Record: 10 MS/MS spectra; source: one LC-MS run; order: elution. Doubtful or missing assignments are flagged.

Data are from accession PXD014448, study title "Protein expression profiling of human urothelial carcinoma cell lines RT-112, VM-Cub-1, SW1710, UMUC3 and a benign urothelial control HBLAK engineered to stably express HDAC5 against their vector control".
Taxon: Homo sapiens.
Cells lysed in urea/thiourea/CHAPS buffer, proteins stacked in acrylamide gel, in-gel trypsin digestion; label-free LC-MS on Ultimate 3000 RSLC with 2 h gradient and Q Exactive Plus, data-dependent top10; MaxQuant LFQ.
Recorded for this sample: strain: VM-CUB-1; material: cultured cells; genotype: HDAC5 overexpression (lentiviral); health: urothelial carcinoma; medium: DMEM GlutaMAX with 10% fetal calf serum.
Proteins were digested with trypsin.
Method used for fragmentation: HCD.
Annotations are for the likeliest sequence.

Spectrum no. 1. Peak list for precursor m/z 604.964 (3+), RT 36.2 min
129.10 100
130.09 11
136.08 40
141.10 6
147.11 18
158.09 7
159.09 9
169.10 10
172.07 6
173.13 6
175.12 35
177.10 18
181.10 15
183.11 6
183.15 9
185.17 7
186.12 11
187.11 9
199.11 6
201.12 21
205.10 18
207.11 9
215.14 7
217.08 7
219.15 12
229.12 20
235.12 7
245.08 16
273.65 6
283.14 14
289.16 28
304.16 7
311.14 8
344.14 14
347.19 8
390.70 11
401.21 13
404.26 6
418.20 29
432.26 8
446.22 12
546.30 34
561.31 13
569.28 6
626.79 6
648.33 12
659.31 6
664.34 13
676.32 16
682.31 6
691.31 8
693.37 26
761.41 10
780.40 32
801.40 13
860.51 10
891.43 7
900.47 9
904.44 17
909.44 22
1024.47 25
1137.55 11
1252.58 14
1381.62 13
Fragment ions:
158.09,y1-NH3+
175.12,y1+
215.14,a2+
390.70,b6++
446.22,b7-H2O++
569.28,b9++
676.32,y6+
682.31,b11++
780.40,b6+
891.43,b7-H2O+
904.44,y8+
909.44,b7+
1024.47,b8+
1137.55,b9+
Top candidate: ELRRQ[Ammonia-loss]NEDIEPTSSR
Probability: 20%
Alternative assignments: ELRRQN[Ammonia-loss]EDIEPTSSR, probability 20%
The peaks do not settle the modification site.

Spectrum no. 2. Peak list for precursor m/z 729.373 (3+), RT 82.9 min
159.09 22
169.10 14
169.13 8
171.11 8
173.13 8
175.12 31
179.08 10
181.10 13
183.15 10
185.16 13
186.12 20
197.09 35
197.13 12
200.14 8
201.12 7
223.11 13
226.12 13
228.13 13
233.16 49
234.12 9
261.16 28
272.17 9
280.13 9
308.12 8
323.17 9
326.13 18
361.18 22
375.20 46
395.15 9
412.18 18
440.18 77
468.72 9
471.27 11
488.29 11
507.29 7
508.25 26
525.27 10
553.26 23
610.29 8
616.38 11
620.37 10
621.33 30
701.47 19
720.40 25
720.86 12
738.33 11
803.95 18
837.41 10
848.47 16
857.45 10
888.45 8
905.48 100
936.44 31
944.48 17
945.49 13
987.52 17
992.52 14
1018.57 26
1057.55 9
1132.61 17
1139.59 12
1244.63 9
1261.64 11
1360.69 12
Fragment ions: none made
Top candidate: none found

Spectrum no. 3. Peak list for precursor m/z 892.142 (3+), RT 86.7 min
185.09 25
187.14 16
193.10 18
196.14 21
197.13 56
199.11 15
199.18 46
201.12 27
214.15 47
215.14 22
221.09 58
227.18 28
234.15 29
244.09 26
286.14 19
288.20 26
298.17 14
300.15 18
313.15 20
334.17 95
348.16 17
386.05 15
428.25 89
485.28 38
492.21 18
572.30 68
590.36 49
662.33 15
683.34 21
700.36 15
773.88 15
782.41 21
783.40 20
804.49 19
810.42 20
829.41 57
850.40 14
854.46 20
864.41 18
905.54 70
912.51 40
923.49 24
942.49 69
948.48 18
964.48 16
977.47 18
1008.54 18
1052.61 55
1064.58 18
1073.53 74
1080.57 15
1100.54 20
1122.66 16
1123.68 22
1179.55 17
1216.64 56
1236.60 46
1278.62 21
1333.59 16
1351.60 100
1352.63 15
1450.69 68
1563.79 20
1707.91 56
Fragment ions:
214.15,a2+
300.15,internal AEV
572.30,b11-H2O++
590.36,y5+
804.49,y7+
810.42,b8-H2O+
854.46,y15++
905.54,y8+
948.48,b9-NH3+
1052.61,y9+
1064.58,y19++
1707.91,y15+
Top candidate: QLDSTIGIHPVC[Carbamidomethyl]AEVFTTLSVTKR as its M+2 isotope
Probability: 85%
Theoretical neutral mass: 2671.4003 Da; Backbone bonds with an ion: 6 of 23; From protein: Thioredoxin reductase 1, cytoplasmic (TXNRD1, Q16881); Residues: 614-637; Organism: Homo sapiens

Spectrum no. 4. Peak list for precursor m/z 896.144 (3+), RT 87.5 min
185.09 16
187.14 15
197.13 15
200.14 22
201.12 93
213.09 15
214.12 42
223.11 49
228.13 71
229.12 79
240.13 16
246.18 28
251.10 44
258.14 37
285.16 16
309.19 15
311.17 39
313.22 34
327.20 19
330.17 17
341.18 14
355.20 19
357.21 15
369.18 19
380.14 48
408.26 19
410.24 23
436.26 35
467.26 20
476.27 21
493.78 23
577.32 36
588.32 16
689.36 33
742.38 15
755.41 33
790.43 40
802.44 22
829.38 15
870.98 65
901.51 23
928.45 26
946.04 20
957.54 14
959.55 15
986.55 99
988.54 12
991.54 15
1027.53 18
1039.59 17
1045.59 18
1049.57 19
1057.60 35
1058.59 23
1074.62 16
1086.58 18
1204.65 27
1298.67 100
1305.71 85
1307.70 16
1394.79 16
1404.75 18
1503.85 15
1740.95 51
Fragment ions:
201.12,b2+
258.14,y2-H2O+
341.18,b4-H2O+
493.78,y8++
577.32,y10-NH3++
802.44,y13-NH3++
986.55,y8+
1027.53,b19++
Top candidate: SLASVSYAAVDFFRPSAQRLIEEK as its M+2 isotope
Probability: 35%

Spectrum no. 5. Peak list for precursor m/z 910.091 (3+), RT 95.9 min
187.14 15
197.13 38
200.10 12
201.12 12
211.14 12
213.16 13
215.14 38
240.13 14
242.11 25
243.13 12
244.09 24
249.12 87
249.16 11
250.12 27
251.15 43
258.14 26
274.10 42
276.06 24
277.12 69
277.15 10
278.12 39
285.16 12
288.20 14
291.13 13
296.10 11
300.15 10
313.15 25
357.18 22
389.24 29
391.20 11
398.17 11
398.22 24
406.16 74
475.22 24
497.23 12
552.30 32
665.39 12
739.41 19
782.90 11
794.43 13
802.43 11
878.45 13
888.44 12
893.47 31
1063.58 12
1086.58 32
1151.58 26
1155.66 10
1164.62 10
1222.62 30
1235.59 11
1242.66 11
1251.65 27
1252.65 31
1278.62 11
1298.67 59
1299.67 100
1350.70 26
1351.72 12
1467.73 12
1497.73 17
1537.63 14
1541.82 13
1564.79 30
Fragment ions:
258.14,y2-H2O+
274.10,b3+
389.24,y3+
552.30,y4+
665.39,y5+
794.43,y6+
1151.58,y9+
1222.62,y10+
Top candidate: SADC[Carbamidomethyl]YNEIYNFKAEEVELYLEK as its M+1 isotope
Probability: 75%
Alternative assignments: SADC[Carbamidomethyl]YNEIYN[Deamidated]FKAEEVELYLEK, probability 10%
The extra dalton could be deamidation or an isotope peak.
From protein: Transmembrane protein 87A (TMEM87A, Q8NBN3); Residues: 86-107; Organism: Homo sapiens

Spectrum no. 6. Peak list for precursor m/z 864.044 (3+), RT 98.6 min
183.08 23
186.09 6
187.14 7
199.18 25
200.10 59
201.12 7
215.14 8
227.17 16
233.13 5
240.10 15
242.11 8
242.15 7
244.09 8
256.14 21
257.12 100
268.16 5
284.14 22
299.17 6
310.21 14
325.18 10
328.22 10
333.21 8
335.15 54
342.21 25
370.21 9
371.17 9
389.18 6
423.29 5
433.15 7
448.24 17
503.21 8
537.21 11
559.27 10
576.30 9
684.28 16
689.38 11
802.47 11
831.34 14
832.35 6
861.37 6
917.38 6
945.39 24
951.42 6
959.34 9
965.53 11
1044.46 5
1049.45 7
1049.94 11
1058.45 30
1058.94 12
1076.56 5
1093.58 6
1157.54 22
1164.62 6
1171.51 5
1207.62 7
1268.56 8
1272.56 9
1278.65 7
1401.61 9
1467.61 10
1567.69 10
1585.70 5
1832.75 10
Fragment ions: none made
Top candidate: unknown

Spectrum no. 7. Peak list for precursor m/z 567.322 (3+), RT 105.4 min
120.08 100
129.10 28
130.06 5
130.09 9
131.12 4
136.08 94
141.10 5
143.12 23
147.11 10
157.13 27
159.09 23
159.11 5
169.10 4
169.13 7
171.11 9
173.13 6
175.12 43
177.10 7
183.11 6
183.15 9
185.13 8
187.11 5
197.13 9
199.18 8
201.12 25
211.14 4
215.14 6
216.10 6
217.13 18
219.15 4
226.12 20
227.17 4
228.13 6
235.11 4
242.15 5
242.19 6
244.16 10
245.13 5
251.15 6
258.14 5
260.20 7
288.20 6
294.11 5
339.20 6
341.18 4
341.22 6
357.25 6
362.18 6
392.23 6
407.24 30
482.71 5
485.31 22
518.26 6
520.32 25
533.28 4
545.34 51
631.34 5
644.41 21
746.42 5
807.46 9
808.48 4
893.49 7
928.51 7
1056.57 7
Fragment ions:
120.08,F immonium
129.10,a1+
136.08,Y immonium
173.13,internal SI-CO
175.12,y1+
183.11,internal SI-H2O
183.15,internal IP-CO
199.18,internal IL-CO
201.12,internal SI
211.14,internal IP
227.17,internal IL
242.19,a2+
251.15,internal LH
258.14,internal GSI
288.20,y2+
407.24,b3+
520.32,b4+
545.34,y5+
644.41,y6+
746.42,b6+
807.46,y7+
893.49,b7+
Top candidate: [Carbamidomethyl]-VLHIPEFYVGSILR
Probability: 45%
Alternative assignments: VLH[Carbamidomethyl]IPEFYVGSILR, probability 25%
The peaks do not settle the modification site.

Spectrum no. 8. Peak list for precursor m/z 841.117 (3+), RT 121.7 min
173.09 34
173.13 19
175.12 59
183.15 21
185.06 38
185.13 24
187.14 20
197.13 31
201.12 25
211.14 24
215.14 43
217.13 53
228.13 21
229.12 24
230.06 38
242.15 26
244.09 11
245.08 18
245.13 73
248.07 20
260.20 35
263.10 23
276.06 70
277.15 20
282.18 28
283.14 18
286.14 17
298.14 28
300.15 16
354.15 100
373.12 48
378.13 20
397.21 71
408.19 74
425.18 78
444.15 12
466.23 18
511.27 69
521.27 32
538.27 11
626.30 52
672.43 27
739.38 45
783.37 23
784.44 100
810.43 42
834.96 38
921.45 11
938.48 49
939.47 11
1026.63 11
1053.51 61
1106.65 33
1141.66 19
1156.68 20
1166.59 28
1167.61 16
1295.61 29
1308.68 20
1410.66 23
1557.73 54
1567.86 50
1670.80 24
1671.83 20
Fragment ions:
187.14,y3++
260.20,y2+
282.18,internal IPA
283.14,internal PAN
300.15,internal ALD
354.15,b3+
397.21,internal PALD
425.18,b4+
538.27,b5+
672.43,y6+
784.44,y14++
834.96,y15++
1156.68,y10+
1567.86,y14+
Top candidate: C[Pyro-carbamidomethyl]IPALDSLTPANEDQKIGIEIIK
Probability: 40%

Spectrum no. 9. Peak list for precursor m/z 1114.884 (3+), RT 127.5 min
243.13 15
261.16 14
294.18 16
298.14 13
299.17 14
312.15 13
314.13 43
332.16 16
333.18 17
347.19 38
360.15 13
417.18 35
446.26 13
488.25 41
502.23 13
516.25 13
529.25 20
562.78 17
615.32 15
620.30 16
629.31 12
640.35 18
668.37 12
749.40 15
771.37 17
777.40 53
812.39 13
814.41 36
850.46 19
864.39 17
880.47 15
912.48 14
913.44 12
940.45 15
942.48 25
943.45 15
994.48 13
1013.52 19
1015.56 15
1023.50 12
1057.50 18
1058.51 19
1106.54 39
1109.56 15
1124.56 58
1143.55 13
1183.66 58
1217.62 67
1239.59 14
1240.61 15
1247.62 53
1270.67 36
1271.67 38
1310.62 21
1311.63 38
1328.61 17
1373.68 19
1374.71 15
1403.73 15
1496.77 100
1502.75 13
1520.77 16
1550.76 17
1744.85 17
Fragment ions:
243.13,b2+
294.18,y2+
314.13,internal PES
360.15,internal PDF
417.18,internal PDFG
562.78,b9-H2O++
640.35,b5+
668.37,y5+
777.40,b6+
912.48,a7+
913.44,b15-H2O++
940.45,b7+
1015.56,y8+
1023.50,b8-H2O+
1124.56,b9-H2O+
1183.66,y10+
1270.67,y11+
1271.67,y11+ M+1
1310.62,b10-H2O+
1311.63,b10-H2O+ M+1
1496.77,y13+
1744.85,b14+
Top candidate: EILHFHYTTWPDFGVPESPASFLNFLFK as its M+3 isotope
Probability: 90%
Theoretical neutral mass: 3338.6441 Da; Backbone bonds with an ion: 11 of 27; From protein: Tyrosine-protein phosphatase non-receptor type 1 (PTPN1, P18031); Residues: 170-197; Organism: Homo sapiens

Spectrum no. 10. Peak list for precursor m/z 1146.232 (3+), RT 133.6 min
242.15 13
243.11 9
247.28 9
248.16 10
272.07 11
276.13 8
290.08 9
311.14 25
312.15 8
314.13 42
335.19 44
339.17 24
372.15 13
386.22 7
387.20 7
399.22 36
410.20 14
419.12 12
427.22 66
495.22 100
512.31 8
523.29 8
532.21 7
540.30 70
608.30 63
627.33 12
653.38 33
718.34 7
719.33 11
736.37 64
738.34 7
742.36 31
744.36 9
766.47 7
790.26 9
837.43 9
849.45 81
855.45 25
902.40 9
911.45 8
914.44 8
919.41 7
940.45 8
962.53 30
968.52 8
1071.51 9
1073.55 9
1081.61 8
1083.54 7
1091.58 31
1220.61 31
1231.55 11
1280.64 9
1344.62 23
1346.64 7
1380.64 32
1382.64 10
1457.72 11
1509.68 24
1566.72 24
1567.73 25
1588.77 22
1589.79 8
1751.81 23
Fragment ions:
242.15,internal LQ
243.11,internal NQ
248.16,y2+
272.07,internal EC[Carbamidomethyl]-H2O
290.08,internal EC[Carbamidomethyl]
314.13,internal PTD
335.19,y3+
372.15,internal NQE
419.12,internal EC[Carbamidomethyl]E
427.22,internal IPTD
495.22,y4+
512.31,a5+
532.21,internal C[Carbamidomethyl]EEI
540.30,b5+
608.30,y5+
627.33,internal PTDIIS
653.38,b6+
718.34,y6-H2O+
719.33,y6-NH3+
736.37,y6+
766.47,b7+
849.45,y7+
962.53,y8+
968.52,b9+
1073.55,y9-H2O+
1081.61,b10+
1091.58,y9+
1220.61,y10+
1380.64,y11+
1382.64,y23-H2O++
1457.72,b13+
1509.68,y12+
1751.81,y14+
Top candidate: IIPTDIISDLSEC[Carbamidomethyl]LINQEC[Carbamidomethyl]EEILQIC[Carbamidomethyl]STK as its M+2 isotope
Probability: 98%
Theoretical neutral mass: 3433.6667 Da; Backbone bonds with an ion: 18 of 28; From protein: Antiviral innate immune response receptor RIG-I (RIGI, O95786); Residues: 118-146; Organism: Homo sapiens